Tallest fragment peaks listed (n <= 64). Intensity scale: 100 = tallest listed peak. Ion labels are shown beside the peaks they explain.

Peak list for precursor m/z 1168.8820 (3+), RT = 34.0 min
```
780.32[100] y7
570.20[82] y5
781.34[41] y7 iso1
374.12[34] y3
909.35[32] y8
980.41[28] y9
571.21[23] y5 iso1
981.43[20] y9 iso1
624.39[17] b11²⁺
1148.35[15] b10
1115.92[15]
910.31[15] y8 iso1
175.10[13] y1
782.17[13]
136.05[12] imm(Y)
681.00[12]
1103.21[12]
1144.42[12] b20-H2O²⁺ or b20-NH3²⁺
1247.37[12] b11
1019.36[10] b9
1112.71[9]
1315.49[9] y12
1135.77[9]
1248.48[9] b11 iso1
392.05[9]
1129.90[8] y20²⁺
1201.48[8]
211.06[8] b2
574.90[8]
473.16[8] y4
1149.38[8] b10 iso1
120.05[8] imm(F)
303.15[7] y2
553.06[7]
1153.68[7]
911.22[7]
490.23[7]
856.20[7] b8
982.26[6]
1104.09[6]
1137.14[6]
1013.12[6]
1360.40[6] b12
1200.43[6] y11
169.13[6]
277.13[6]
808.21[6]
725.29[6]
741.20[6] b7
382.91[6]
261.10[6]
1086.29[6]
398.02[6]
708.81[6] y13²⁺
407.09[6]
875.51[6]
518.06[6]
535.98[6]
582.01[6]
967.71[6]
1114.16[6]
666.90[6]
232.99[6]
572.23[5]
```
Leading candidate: LPQTATEDYEVLFEDSSYTN[+0.9840]GYAEPLPVAQR [probable]
Mods: deamidation on N20
Molecular formula: C156H230N36O56
Calculated monoisotopic mass: 3503.6256 Da
Precursor mass error: -0.4 ppm
Explained intensity: 69%
Bond coverage: 18 of 30
Protein match: SAGA-associated factor 29kDa (Sgf29, Q9W2I4)
Position in protein: 237-267
Measured neutral mass: 3503.624 Da
Order not shown by the fragments: L1-P2, Q3-E7, F13-Y18, G21-Y22, P25-L26

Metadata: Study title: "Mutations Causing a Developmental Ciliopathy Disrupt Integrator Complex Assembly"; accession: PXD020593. Organisms in this study: Drosophila melanogaster and Homo sapiens. Sample details: strain: S2. The proteins underwent trypsin digestion. Run on Orbitrap Fusion. The fragment scans are low resolution (about ±0.5 m/z).